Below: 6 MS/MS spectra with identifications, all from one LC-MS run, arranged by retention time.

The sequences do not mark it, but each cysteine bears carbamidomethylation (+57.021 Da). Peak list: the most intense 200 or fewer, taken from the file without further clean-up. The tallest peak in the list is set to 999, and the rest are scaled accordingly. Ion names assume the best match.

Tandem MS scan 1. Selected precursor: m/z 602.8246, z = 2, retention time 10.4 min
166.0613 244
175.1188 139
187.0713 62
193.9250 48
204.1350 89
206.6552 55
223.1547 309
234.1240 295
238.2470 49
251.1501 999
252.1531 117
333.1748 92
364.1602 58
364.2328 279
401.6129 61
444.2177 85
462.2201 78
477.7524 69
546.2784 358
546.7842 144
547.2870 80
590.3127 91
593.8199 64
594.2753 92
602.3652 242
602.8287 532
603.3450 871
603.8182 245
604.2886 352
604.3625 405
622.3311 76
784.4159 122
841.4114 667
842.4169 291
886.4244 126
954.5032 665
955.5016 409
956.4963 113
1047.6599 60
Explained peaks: 187.0713 -> internal EG, 223.1547 -> a2, 251.1501 -> b2, 252.1531 -> b2 13C, 333.1748 -> y3, 364.2328 -> b3, 462.2201 -> y4, 477.7524 -> y9++, 546.2784 -> y10++, 546.7842 -> y10++ 13C, 547.2870 -> y10++ 13C2, 590.3127 -> y5, 593.8199 -> p-H2O++, 841.4114 -> y8, 842.4169 -> y8 13C, 954.5032 -> y9, 955.5016 -> y9 13C, 956.4963 -> y9 13C2
First choice: LHIGGHKEGEK (confidence 99%)
Mods: none

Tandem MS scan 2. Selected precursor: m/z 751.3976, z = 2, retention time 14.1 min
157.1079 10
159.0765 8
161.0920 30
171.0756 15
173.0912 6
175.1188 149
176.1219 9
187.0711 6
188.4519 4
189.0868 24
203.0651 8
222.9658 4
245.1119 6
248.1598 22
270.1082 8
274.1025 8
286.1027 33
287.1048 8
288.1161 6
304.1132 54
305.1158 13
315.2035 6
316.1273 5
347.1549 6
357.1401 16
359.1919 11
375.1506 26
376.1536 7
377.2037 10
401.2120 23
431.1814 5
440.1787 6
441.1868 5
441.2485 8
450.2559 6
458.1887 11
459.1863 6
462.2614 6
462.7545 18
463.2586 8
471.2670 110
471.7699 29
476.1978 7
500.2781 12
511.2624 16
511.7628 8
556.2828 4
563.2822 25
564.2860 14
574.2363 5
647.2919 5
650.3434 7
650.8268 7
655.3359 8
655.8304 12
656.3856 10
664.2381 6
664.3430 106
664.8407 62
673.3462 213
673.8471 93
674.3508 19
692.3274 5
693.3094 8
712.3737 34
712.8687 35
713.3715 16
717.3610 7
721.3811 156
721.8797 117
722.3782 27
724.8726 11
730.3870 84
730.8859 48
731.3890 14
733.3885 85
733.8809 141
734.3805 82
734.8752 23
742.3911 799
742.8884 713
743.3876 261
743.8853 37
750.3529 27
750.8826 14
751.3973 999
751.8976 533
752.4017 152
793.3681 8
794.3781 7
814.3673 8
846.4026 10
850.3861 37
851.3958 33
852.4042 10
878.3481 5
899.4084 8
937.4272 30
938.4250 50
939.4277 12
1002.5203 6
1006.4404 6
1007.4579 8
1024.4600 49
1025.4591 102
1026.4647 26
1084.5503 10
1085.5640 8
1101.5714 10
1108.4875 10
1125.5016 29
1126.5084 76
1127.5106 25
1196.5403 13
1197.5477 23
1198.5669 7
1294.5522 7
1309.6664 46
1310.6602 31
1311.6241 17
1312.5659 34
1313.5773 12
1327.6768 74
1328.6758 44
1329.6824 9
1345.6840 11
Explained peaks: 157.1079 -> y1-H2O, 175.1188 -> y1, 176.1219 -> y1 13C, 359.1919 -> b6++, 401.2120 -> y3, 462.2614 -> y7-H2O++, 462.7545 -> y7-NH3++, 463.2586 -> y7-NH3++ 13C, 471.2670 -> y7++, 471.7699 -> y7++ 13C, 500.2781 -> y4, 650.3434 -> y10-H2O++, 650.8268 -> y10-NH3++, 655.3359 -> b11-H2O++, 655.8304 -> b11-NH3++, 656.3856 -> y5, 664.3430 -> b11++, 664.8407 -> b11++ 13C, 717.3610 -> b6, 742.3911 -> p-H2O++, 742.8884 -> p-H2O++ 13C, 743.3876 -> p-H2O++ 13C2, 743.8853 -> p-H2O++ 13C3, 751.3973 -> p++, 751.8976 -> p++ 13C, 752.4017 -> p++ 13C2, 846.4026 -> b7, 1002.5203 -> b8, 1084.5503 -> b9-NH3, 1101.5714 -> b9, 1309.6664 -> b11-H2O, 1310.6602 -> b11-H2O 13C, 1327.6768 -> b11, 1328.6758 -> b11 13C, 1329.6824 -> b11 13C2
First choice: LANFDRERVPER (confidence 98%)
Mods: none

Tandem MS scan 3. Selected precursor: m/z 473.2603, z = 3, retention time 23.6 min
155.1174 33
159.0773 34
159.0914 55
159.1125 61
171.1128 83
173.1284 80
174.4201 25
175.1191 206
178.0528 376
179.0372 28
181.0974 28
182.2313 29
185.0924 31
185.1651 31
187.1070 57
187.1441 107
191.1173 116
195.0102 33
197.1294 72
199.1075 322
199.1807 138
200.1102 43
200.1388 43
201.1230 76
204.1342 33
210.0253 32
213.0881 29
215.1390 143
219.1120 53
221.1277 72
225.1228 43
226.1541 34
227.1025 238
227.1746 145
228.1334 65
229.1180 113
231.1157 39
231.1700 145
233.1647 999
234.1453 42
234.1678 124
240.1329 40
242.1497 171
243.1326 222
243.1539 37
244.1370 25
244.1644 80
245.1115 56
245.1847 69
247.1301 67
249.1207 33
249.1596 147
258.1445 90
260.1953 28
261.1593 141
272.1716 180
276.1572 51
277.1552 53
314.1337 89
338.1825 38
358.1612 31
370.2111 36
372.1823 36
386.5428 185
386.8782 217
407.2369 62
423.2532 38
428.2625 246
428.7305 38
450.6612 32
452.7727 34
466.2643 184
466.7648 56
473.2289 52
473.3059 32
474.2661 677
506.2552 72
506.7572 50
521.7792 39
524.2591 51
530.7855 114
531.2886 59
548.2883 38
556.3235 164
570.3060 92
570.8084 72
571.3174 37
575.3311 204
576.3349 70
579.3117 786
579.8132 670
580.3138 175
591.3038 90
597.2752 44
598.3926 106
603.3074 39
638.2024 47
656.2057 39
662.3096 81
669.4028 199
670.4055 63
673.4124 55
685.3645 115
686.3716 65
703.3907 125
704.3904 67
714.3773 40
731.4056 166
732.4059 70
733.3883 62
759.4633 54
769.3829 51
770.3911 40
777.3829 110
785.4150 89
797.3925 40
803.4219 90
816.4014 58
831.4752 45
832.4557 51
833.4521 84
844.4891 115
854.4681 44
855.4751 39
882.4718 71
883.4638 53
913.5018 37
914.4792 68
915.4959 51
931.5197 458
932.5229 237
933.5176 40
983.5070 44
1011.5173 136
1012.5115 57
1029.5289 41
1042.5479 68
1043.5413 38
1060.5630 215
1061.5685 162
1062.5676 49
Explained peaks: 233.1647 -> a2, 234.1678 -> a2 13C, 258.1445 -> y2-H2O, 261.1593 -> b2, 276.1572 -> y2, 314.1337 -> internal PES, 386.5428 -> y10+++, 386.8782 -> y10+++ 13C, 466.2643 -> y8++, 466.7648 -> y8++ 13C, 521.7792 -> y9-H2O++, 530.7855 -> y9++, 531.2886 -> y9++ 13C, 570.3060 -> y10-H2O++, 570.8084 -> y10-H2O++ 13C, 579.3117 -> y10++, 579.8132 -> y10++ 13C, 580.3138 -> y10++ 13C2, 714.3773 -> y6-NH3, 731.4056 -> y6, 732.4059 -> y6 13C, 844.4891 -> y7, 883.4638 -> b8-NH3, 913.5018 -> y8-H2O, 931.5197 -> y8, 932.5229 -> y8 13C, 1011.5173 -> b9-H2O, 1029.5289 -> b9, 1042.5479 -> y9-H2O, 1060.5630 -> y9, 1061.5685 -> y9 13C, 1062.5676 -> y9 13C2
First choice: FIPESIGREIEK (confidence 99%)
Mods: none

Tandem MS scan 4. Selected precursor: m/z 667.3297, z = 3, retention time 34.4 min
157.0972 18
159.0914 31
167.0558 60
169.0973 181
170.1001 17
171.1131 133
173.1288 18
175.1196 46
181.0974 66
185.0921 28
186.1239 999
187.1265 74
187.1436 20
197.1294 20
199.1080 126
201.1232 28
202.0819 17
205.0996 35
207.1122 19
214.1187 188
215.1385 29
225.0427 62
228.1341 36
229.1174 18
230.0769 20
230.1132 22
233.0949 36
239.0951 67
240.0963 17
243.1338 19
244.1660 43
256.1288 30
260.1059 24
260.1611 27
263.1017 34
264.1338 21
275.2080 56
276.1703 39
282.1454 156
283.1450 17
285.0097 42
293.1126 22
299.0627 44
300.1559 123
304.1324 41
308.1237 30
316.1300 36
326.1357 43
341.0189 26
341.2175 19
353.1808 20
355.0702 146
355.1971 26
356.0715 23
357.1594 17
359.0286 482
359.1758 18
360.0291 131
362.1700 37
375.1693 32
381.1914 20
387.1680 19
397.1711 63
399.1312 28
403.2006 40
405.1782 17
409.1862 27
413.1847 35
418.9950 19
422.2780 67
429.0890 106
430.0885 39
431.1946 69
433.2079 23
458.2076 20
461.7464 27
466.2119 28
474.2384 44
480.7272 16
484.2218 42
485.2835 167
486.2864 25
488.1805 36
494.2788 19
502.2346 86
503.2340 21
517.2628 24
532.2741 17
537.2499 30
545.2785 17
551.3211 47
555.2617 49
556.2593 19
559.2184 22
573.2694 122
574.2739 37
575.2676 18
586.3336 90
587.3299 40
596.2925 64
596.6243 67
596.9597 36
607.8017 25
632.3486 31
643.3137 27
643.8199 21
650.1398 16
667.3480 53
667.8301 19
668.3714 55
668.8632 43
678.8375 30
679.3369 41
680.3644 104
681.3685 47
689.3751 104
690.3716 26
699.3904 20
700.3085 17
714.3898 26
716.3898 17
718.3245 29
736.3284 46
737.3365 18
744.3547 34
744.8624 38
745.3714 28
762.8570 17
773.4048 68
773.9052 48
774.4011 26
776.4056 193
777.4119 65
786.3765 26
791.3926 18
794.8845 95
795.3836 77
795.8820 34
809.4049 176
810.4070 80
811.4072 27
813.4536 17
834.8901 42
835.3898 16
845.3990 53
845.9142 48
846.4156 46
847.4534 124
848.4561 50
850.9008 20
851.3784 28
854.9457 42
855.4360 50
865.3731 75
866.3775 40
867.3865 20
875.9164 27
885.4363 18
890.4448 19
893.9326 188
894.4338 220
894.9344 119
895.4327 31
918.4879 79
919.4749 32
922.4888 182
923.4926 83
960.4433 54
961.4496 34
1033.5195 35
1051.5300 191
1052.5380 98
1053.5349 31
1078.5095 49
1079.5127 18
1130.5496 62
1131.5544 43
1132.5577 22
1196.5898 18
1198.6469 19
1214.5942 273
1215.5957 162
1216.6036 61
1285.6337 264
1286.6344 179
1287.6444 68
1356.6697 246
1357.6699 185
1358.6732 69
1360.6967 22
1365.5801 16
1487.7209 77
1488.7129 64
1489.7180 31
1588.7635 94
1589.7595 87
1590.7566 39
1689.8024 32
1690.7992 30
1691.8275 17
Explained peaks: 171.1131 -> internal PT-CO, 181.0974 -> internal PT-H2O, 186.1239 -> a2, 187.1265 -> a2 13C, 197.1294 -> internal VP, 199.1080 -> internal PT, 205.0996 -> internal TM-CO, 214.1187 -> b2, 215.1385 -> internal EI-CO, 233.0949 -> internal TM, 243.1338 -> internal EI, 275.2080 -> y2, 276.1703 -> internal FK, 282.1454 -> internal PTT-H2O, 293.1126 -> internal YE, 300.1559 -> internal PTT, 304.1324 -> internal TMA, 375.1693 -> internal TMAA, 405.1782 -> internal TTMA, 422.2780 -> y3, 431.1946 -> internal PTTM, 461.7464 -> y7++, 502.2346 -> internal PTTMA, 503.2340 -> internal PTTMA 13C, 517.2628 -> y8-H2O++, 551.3211 -> y4, 573.2694 -> internal PTTMAA, 574.2739 -> internal PTTMAA 13C, 596.2925 -> y15+++, 596.6243 -> y15+++ 13C, 596.9597 -> y15+++ 13C2, 607.8017 -> y9++, 643.3137 -> y10++, 643.8199 -> y10++ 13C, 678.8375 -> y11++, 679.3369 -> y11++ 13C, 680.3644 -> y5, 681.3685 -> y5 13C, 744.3547 -> y12++, 744.8624 -> y12++ 13C, 786.3765 -> b8, 791.3926 -> y6-H2O, 794.8845 -> y13++, 795.3836 -> y13++ 13C, 795.8820 -> y13++ 13C2, 809.4049 -> y6, 810.4070 -> y6 13C, 811.4072 -> y6 13C2, 845.3990 -> y14++, 893.9326 -> y15++, 894.4338 -> y15++ 13C, 894.9344 -> y15++ 13C2, 895.4327 -> y15++ 13C3, 922.4888 -> y7, 923.4926 -> y7 13C, 1033.5195 -> y8-H2O, 1051.5300 -> y8, 1052.5380 -> y8 13C, 1053.5349 -> y8 13C2, 1196.5898 -> y9-H2O, 1214.5942 -> y9, 1215.5957 -> y9 13C, 1216.6036 -> y9 13C2, 1285.6337 -> y10, 1286.6344 -> y10 13C, 1287.6444 -> y10 13C2, 1356.6697 -> y11, 1357.6699 -> y11 13C, 1358.6732 -> y11 13C2, 1487.7209 -> y12, 1488.7129 -> y12 13C, 1489.7180 -> y12 13C2, 1588.7635 -> y13, 1589.7595 -> y13 13C, 1590.7566 -> y13 13C2, 1689.8024 -> y14, 1690.7992 -> y14 13C
First choice: NVPTTMAAYEIEEEFKK (confidence 99%)
Mods: none

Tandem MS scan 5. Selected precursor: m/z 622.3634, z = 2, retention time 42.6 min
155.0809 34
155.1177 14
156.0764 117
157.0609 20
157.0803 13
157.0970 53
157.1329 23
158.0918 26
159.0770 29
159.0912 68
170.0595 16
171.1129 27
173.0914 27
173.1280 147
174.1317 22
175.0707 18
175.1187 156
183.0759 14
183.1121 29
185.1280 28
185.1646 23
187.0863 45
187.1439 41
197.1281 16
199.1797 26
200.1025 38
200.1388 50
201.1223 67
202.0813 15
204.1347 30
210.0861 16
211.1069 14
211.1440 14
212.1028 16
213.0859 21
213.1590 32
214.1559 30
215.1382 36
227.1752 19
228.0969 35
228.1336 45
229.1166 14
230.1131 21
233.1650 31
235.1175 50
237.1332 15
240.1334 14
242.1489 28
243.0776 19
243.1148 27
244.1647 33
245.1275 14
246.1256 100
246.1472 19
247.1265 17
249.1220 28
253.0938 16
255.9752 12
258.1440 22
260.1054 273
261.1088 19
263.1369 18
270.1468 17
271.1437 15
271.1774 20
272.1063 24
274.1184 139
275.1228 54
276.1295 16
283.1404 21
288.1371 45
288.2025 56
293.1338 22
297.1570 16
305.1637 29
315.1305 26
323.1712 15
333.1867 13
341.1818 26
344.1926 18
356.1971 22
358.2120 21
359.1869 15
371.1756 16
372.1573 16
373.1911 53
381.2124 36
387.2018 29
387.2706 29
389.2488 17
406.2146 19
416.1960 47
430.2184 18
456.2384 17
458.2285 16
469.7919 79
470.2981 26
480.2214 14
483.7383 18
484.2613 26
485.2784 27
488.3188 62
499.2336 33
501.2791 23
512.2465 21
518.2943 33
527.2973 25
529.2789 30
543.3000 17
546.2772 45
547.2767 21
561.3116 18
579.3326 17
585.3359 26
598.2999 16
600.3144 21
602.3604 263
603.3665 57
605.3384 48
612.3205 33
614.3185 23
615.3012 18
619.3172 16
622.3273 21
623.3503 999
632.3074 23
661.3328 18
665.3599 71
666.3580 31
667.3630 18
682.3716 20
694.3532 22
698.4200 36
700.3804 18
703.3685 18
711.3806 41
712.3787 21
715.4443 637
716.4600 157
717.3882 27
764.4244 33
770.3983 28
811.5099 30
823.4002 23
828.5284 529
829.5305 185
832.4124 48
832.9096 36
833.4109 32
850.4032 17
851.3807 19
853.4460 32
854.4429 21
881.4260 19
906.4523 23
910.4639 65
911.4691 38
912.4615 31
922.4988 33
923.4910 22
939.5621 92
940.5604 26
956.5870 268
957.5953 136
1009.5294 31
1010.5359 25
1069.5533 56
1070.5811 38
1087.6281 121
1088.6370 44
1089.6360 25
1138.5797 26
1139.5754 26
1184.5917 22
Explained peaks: 157.0970 -> b2, 158.0918 -> y1-NH3, 173.1280 -> internal TV-CO, 174.1317 -> internal TV-CO 13C, 175.1187 -> y1, 183.1121 -> internal TV-H2O, 185.1646 -> internal VI-CO, 199.1797 -> internal IL-CO, 200.1388 -> internal LN-CO, 201.1223 -> internal TV, 213.1590 -> internal VI, 214.1559 -> internal QI-CO, 227.1752 -> internal IL, 228.1336 -> internal LN, 242.1489 -> internal QI, 260.1054 -> internal MQ, 261.1088 -> internal MQ 13C, 271.1774 -> y2-NH3, 288.1371 -> b3, 288.2025 -> y2, 373.1911 -> internal MQI, 387.2706 -> y3, 416.1960 -> b4, 469.7919 -> y8-H2O++, 470.2981 -> y8-H2O++ 13C, 488.3188 -> y4, 529.2789 -> b5, 585.3359 -> y5-NH3, 602.3604 -> y5, 603.3665 -> y5 13C, 698.4200 -> y6-NH3, 715.4443 -> y6, 811.5099 -> y7-NH3, 828.5284 -> y7, 829.5305 -> y7 13C, 939.5621 -> y8-NH3, 940.5604 -> y8-NH3 13C, 956.5870 -> y8, 957.5953 -> y8 13C, 1087.6281 -> y9, 1088.6370 -> y9 13C, 1089.6360 -> y9 13C2
First choice: GVMQILNTVIR (confidence 99%)
Mods: none

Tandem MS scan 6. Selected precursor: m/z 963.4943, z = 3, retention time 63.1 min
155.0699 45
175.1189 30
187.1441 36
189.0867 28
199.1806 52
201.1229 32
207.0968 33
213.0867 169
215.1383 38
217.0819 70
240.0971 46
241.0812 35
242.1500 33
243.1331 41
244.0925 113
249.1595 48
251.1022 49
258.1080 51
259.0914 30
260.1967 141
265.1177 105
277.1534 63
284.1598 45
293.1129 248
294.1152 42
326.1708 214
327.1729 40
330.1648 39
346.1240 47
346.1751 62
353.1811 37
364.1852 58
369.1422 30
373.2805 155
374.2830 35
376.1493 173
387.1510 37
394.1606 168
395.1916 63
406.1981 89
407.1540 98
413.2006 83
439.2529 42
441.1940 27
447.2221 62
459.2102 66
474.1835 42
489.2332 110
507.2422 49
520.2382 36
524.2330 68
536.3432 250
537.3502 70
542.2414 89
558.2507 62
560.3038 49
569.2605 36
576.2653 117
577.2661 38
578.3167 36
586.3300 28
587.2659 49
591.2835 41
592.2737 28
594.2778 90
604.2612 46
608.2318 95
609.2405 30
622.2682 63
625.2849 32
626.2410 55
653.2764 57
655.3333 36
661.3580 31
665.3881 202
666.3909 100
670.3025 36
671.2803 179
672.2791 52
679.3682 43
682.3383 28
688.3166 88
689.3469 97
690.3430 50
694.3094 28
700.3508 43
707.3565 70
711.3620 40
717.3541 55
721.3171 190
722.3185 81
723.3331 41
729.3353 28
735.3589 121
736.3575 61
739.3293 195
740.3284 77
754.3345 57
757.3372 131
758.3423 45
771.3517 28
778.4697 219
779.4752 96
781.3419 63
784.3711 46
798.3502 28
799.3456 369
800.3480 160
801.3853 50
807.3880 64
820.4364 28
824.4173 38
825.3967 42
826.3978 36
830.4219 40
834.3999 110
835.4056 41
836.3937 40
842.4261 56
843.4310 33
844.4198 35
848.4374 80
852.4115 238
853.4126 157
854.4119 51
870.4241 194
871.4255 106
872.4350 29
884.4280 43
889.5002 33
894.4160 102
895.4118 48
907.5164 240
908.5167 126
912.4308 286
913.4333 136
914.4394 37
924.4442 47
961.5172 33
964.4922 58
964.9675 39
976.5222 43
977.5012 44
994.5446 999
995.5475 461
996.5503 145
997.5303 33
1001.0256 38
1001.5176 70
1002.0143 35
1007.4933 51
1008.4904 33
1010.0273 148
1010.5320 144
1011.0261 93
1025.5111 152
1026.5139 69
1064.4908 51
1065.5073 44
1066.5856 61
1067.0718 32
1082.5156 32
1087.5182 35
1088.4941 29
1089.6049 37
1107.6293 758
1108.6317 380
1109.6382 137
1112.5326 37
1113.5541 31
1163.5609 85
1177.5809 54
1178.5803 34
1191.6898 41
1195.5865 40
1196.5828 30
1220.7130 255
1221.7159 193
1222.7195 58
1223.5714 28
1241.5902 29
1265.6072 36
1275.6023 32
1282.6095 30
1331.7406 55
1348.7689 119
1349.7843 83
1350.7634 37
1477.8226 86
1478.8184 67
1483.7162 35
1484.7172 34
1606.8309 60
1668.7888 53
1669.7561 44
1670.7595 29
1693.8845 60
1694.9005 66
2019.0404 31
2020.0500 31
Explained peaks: 187.1441 -> y3++, 189.0867 -> internal SE-CO, 201.1229 -> internal LS, 213.0867 -> internal PD, 215.1383 -> internal TL, 217.0819 -> internal SE, 240.0971 -> internal EQ-H2O, 241.0812 -> internal EE-H2O, 242.1500 -> internal QL, 243.1331 -> internal EI, 249.1595 -> internal YL-CO, 251.1022 -> internal SY, 258.1080 -> internal EQ, 259.0914 -> internal EE, 260.1967 -> y2, 265.1177 -> a2, 277.1534 -> internal YL, 293.1129 -> b2, 294.1152 -> b2 13C, 326.1708 -> internal LPD, 327.1729 -> internal LPD 13C, 330.1648 -> internal LSE, 346.1240 -> internal SEE, 346.1751 -> internal LSY-H2O, 364.1852 -> internal LSY, 369.1422 -> internal EEQ-H2O, 373.2805 -> y3, 374.2830 -> y3 13C, 376.1493 -> b3-H2O, 387.1510 -> internal EEQ, 394.1606 -> b3, 406.1981 -> internal IEY, 413.2006 -> internal PDLS, 439.2529 -> internal LPDL, 459.2102 -> internal LSEE, 474.1835 -> internal SEEQ, 489.2332 -> b4-H2O, 507.2422 -> b4, 536.3432 -> y4, 537.3502 -> y4 13C, 542.2414 -> internal PDLSE, 576.2653 -> b5-H2O, 577.2661 -> b5-H2O 13C, 594.2778 -> b5, 665.3881 -> y5, 666.3909 -> y5 13C, 739.3293 -> b6-H2O, 740.3284 -> b6-H2O 13C, 757.3372 -> b6, 758.3423 -> b6 13C, 778.4697 -> y6, 779.4752 -> y6 13C, 842.4261 -> a7, 843.4310 -> a7 13C, 852.4115 -> b7-H2O, 853.4126 -> b7-H2O 13C, 854.4119 -> b7-H2O 13C2, 870.4241 -> b7, 871.4255 -> b7 13C, 872.4350 -> b7 13C2, 889.5002 -> y7-H2O, 907.5164 -> y7, 908.5167 -> y7 13C, 994.5446 -> y8, 995.5475 -> y8 13C, 996.5503 -> y8 13C2, 1001.0256 -> y17-H2O++, 1001.5176 -> y17-NH3++, 1002.0143 -> y17-NH3++ 13C, 1010.0273 -> y17++, 1010.5320 -> y17++ 13C, 1011.0261 -> y17++ 13C2, 1064.4908 -> b9-H2O, 1107.6293 -> y9, 1108.6317 -> y9 13C, 1109.6382 -> y9 13C2, 1177.5809 -> b10-H2O, 1178.5803 -> b10-H2O 13C, 1195.5865 -> b10, 1196.5828 -> b10 13C, 1220.7130 -> y10, 1221.7159 -> y10 13C, 1222.7195 -> y10 13C2, 1282.6095 -> b11, 1331.7406 -> y11-NH3, 1348.7689 -> y11, 1477.8226 -> y12, 1478.8184 -> y12 13C, 1693.8845 -> y14, 1694.9005 -> y14 13C, 2019.0404 -> y17, 2020.0500 -> y17 13C
First choice: YETLSYLPDLSEEQLLSEIEYLLK (confidence 99%)
Mods: none

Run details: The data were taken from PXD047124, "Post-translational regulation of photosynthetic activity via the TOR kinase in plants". Species: Nicotiana benthamiana. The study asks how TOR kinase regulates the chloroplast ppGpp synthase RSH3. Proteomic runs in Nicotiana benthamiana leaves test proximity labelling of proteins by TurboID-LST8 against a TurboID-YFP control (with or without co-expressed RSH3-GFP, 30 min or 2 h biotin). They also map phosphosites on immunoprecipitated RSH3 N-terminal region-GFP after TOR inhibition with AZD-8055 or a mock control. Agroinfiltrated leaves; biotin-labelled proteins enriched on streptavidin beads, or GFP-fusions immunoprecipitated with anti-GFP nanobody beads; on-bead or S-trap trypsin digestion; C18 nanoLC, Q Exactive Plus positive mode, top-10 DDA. The sample: material: leaf; treatment: AZD-8055 (TOR inhibitor); dose: 10 µM. The digesting enzyme was trypsin. Fragmentation used: HCD.